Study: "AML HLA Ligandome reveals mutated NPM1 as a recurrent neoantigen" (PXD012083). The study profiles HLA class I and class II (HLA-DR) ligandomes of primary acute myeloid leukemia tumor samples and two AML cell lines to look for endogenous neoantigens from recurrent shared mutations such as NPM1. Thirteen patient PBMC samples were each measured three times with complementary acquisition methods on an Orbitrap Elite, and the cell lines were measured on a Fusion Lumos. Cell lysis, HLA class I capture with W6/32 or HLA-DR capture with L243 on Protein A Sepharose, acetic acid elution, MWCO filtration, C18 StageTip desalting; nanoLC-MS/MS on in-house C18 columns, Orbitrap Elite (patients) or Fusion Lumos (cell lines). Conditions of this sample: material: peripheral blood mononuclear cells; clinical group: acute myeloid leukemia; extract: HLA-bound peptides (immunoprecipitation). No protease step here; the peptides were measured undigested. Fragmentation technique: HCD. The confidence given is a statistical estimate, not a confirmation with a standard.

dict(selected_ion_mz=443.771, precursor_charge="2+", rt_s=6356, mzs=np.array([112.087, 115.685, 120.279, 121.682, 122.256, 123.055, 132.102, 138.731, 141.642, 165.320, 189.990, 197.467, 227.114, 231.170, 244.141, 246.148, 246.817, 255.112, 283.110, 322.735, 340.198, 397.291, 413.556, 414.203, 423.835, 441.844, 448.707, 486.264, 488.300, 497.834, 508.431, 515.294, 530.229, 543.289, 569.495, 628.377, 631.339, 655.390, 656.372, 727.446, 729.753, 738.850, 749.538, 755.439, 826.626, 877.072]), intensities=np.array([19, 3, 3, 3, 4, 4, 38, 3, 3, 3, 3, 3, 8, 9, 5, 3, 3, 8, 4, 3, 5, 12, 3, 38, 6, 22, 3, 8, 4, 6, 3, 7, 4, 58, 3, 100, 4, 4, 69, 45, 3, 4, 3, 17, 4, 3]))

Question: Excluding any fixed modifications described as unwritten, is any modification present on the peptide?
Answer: No, none.

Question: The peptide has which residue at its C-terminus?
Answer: Residue: leucine or isoleucine (L/I).

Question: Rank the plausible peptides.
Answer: SRLEGLVL
Conf.: 98%

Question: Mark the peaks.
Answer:
* 112.09 = imm(R-NH3)
* 132.10 = y1
* 227.11 = b2-NH3
* 231.17 = y2
* 244.14 = b2
* 340.20 = b3-NH3
* 486.26 = b4
* 515.29 = a5
* 543.29 = b5
* 628.38 = a6
* 656.37 = b6
* 727.45 = a7
* 755.44 = b7

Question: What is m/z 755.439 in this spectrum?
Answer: The signal at m/z 755.439 corresponds to b7, namely the first 7 residues (SRLEGLV), charge 1+.